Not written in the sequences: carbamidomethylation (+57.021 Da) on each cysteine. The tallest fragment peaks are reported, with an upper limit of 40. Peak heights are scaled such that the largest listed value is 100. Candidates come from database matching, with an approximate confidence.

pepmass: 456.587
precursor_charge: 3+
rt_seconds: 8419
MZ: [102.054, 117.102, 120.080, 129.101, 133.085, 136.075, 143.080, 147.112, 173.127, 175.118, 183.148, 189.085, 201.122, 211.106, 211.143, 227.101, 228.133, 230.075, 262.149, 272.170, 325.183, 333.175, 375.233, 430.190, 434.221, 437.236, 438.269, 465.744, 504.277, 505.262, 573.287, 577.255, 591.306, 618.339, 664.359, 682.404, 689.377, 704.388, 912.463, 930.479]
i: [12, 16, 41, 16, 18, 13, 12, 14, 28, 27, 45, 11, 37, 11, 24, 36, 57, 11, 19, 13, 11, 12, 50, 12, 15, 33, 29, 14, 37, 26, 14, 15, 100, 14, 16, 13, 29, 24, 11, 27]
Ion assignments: 175.118 = y1, 262.149 = y2, 375.233 = y3, 504.277 = y4, 591.306 = y5, 704.388 = y6, 930.479 = y8, 465.744 = y8²⁺, 228.133 = b2, 325.183 = b3, 438.269 = b4, 664.359 = b6, 573.287 = y5-H2O, 912.463 = y8-H2O, 211.106 = b2-NH3, 173.127 = int. LS-CO, 183.148 = int. PI-CO, 201.122 = int. LS, 211.143 = int. PI, 227.101 = int. PE, 437.236 = int. PIPE, 102.054 = immonium E
Peptide call: VQPIPELSELSR - confident, 99%
Monoisotopic mass: 1366.7456 Da | Cleavages seen: 9 of 11 | Protein: Unconventional myosin-XVIIIa (MYO18A, Q92614) | Protein's organism: Homo sapiens | Stretches of unproven order: V1-Q2, P5-E6

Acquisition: Organism(s): Homo sapiens. Recorded for this sample: material: colorectal tissue, microdissected cells (FFPE); clinical group: adenoma. The proteins were cleaved with trypsin. These are HCD spectra.